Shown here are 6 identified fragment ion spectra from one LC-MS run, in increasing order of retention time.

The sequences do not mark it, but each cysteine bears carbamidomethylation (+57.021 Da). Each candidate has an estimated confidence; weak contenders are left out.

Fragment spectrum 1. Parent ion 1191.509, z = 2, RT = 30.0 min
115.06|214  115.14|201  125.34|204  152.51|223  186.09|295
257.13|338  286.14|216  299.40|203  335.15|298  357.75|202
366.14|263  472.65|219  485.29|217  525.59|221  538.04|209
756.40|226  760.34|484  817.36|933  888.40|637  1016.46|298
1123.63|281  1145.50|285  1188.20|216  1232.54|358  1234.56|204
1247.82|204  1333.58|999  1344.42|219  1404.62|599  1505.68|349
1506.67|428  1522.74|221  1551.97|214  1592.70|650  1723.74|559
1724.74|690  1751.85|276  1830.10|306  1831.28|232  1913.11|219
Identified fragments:
335.15	y2
760.34	y6
817.36	y7
888.40	y8
1016.46	y9
1145.50	y10
1232.54	y11
1333.58	y12
1404.62	y13
1505.68	y14
1592.70	y15
1723.74	y16
186.09	b2
257.13	int. QQ
1506.67	y14 iso1
1724.74	y16 iso1
Ranking:
1. GQESQQMSTATSEQAGPAEQCR isolated at M+1 (very likely)
Monoisotopic mass: 2380.0020 Da
Taxon: Homo sapiens
Precursor neutral mass: 2381.003 Da (M+1 peak)
Order not shown by the fragments: G1-Q2, E3-Q6, P17-Q20, C21-R22

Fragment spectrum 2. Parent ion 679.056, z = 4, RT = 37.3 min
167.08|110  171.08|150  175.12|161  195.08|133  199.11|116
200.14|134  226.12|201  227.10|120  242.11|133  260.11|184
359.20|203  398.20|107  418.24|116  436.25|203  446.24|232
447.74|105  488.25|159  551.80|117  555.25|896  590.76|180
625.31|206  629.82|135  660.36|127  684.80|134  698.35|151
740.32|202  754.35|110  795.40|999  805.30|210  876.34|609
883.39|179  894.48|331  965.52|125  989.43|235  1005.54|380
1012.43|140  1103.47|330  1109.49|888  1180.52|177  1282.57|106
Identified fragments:
175.12	y1
359.20	y3
488.25	y4
625.31	y5
754.35	y6
883.39	y7
1012.43	y8
1109.49	y9
555.25	y9++
1180.52	y10
590.76	y10++
684.80	y12++
805.30	b6
876.34	b7
989.43	b8
1103.47	b9
740.32	y13-NH3++
199.11	int. PE-CO
227.10	int. PE
Ranking:
1. KECEEEAINIQSTAPEEEHESPR isolated at M+1 (very likely)
2. KECEEEAINIQ[Deamidated]STAPEEEHESPR (long shot)
Monoisotopic mass: 2711.1981 Da
Taxon: Homo sapiens
Precursor neutral mass: 2712.195 Da (M+1 peak)
Order not shown by the fragments: K1-E6, I10-Q11, S12-T13, S21-P22

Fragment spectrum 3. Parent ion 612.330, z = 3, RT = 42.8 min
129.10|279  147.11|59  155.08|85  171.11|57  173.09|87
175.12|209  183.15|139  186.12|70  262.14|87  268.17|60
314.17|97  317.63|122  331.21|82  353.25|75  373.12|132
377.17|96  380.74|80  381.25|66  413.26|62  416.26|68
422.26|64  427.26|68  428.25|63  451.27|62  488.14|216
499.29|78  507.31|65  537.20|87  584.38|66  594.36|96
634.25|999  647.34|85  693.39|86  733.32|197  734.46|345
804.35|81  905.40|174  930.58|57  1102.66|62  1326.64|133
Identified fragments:
147.11	y1
262.14	y2
377.17	y3
537.20	y4
634.25	y5
317.63	y5++
733.32	y6
804.35	y7
905.40	y8
1326.64	y13
171.11	b2
268.17	b3
381.25	b4
734.46	b8
416.26	b9++
930.58	b10
1102.66	b12
129.10	y1-H2O
507.31	b11-H2O++
353.25	a4
155.08	int. GP
173.09	int. TA
373.12	int. PCD
488.14	int. PCDD
Ranking:
1. IGPIKPAGPVTAVPCDDK (near certain)
Monoisotopic mass: 1833.9659 Da
Taxon: Homo sapiens
Precursor neutral mass: 1833.968 Da
Order not shown by the fragments: I1-G2, P6-G8

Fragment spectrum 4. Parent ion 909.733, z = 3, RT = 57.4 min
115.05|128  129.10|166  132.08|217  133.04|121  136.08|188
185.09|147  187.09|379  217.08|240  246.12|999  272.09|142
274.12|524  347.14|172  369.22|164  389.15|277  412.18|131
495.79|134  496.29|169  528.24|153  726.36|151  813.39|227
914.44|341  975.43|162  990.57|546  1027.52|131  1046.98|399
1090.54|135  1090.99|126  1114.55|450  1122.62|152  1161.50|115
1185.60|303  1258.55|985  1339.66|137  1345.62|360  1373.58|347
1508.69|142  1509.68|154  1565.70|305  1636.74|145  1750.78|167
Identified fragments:
726.36	y6
813.39	y7
914.44	y8
1027.52	y9
1114.55	y10
1185.60	y11
1345.62	y12
1508.69	y13
1565.70	y14
1636.74	y15
1750.78	y16
1046.98	y20++
274.12	b2
389.15	b3
129.10	y1-H2O
246.12	a2
185.09	int. SP
217.08	int. DT
528.24	int. PSSANA
133.04	immonium C(cam)
136.08	immonium Y
1509.68	y13 iso1
Ranking:
1. SWDTGSPSSANAGYCASLTSCSGFKK isolated at M+1 (very likely)
Monoisotopic mass: 2725.1748 Da
Taxon: Homo sapiens
Precursor neutral mass: 2726.177 Da (M+1 peak)
Order not shown by the fragments: S1-W2, T4-S6, P7-A10, C21-K26

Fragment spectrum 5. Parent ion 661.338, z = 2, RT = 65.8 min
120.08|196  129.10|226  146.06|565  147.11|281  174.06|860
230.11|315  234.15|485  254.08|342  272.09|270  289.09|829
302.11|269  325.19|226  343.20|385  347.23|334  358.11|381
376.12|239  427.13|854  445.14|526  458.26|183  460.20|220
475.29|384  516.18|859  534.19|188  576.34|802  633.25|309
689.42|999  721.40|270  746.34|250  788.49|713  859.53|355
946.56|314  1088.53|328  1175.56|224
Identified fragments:
147.11	y1
234.15	y2
347.23	y3
475.29	y4
576.34	y5
689.42	y6
788.49	y7
859.53	y8
946.56	y9
174.06	b1
289.09	b2
376.12	b3
534.19	b5
633.25	b6
746.34	b7
1088.53	b10
1175.56	b11
129.10	y1-H2O
458.26	y4-NH3
358.11	b3-H2O
445.14	b4-H2O
516.18	b5-H2O
146.06	a1
230.11	int. TQ
325.19	int. ITQ-H2O
343.20	int. ITQ
Ranking:
1. [Acetyl]-MDSSAVITQISK (near certain)
Monoisotopic mass: 1320.6595 Da
Taxon: Homo sapiens
Precursor neutral mass: 1320.661 Da
Order not shown by the fragments: none

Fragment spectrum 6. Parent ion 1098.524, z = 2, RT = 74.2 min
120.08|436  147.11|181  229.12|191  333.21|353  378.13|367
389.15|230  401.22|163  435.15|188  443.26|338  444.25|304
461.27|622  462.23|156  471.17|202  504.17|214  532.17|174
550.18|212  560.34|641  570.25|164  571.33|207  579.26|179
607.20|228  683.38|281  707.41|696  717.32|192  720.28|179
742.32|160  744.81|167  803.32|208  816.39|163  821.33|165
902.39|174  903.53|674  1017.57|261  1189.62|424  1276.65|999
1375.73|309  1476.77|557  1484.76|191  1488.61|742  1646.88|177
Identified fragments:
147.11	y1
333.21	y3
461.27	y4
560.34	y5
707.41	y6
903.53	y8
1017.57	y9
1189.62	y11
1276.65	y12
1375.73	y13
1476.77	y14
1646.88	y16
550.18	b5
607.20	b6
720.28	b7
821.33	b8
443.26	y4-H2O
444.25	y4-NH3
532.17	b5-H2O
803.32	b8-H2O
902.39	b9-H2O
435.15	int. DN[Deamidated]GF
462.23	int. FVQS
571.33	int. PVFVQ
120.08	immonium F
Ranking:
1. DDN[Deamidated]GFGLTVSGDNPVFVQSVK (near certain)
Monoisotopic mass: 2195.0382 Da
Taxon: Homo sapiens
Precursor neutral mass: 2195.033 Da
Order not shown by the fragments: D1-F5, G11-D12, P14-V15, S19-V20

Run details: The sample derives from Homo sapiens. Recorded for this sample: clinical group: histologically normal; time: adult; material: pancreas; extract: basic reversed-phase peptide fractionation; method: basic reversed-phase fractionation, LTQ Orbitrap Elite; fraction: 11. Proteolysis: trypsin. Fragmentation: HCD.